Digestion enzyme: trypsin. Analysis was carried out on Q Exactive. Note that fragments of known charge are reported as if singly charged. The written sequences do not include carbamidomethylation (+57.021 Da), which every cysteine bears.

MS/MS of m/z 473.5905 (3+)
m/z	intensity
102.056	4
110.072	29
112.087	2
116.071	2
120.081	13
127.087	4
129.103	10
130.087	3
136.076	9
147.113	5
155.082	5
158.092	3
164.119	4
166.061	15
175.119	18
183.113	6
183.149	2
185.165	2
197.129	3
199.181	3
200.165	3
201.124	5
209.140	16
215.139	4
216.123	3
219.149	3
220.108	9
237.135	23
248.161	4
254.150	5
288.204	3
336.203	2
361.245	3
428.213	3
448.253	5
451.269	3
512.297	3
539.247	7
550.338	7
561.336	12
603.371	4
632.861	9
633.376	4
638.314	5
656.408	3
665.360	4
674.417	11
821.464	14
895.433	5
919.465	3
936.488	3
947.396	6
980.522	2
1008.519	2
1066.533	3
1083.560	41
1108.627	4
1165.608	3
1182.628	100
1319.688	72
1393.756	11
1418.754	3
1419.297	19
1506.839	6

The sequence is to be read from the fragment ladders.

The precursor appears at m/z 473.5905 with charge 3+; its neutral mass is 1417.750 Da.

y series, C-terminal residue first, counted from water plus a proton (19.018):
y1 175.119: +156.101 = R
y2 288.204: +113.085 = L/I
y3 451.269: +163.065 = Y
y4 550.338: +99.069 = V
y5 665.360: +115.022 = D
y6 821.464: +156.104 = R
y7 936.488: +115.024 = D
y8 1083.560: +147.072 = F
y9 1182.628: +99.068 = V
y10 1319.688: +137.060 = H
Gap between the last y ion and the whole peptide (MH+): 99.07 = V

b ladder from the N-terminus, baseline proton = 1.007:
b2 237.135: +236.128 = a gap that could be H + V
b3 336.203: +99.068 = V

Sequence matched: VHVFDRDVYIR (theoretical mass 1417.747 Da). Telling L from I takes more than these masses.

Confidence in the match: 0.99
Fragment assignments: 175.119 y1; 288.204 y2; 451.269 y3; 550.338 y4; 665.360 y5; 821.464 y6; 936.488 y7; 1083.560 y8; 1182.628 y9; 1319.688 y10; 237.135 b2; 336.203 b3; 158.092 y1-NH3; 919.465 y7-NH3; 1066.533 y8-NH3; 1165.608 y9-NH3; 209.140 a2; 1418.754 parent; 110.072 immonium H; 112.087 immonium R-NH3; 120.081 immonium F; 136.076 immonium Y